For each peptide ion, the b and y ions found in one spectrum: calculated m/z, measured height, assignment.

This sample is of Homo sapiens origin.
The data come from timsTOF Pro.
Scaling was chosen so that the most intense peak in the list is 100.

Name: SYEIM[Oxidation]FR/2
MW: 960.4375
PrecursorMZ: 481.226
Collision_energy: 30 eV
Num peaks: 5
322.187 38 y2
469.223 59 y3
582.307 94 y4
711.349 100 y5
874.413 63 y6

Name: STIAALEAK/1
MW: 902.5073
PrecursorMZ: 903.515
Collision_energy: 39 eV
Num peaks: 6
302.171 100 b3
347.193 57 y3
460.277 77 y4
531.314 54 y5
557.329 53 b6
686.372 47 b7

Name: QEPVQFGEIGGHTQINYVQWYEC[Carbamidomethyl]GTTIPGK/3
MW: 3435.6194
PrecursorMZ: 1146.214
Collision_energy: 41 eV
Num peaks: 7
301.187 45 y3
454.230 44 b4
729.357 51 b6
915.421 22 b8
949.955 100 b17++
962.461 59 y9
1125.525 46 y10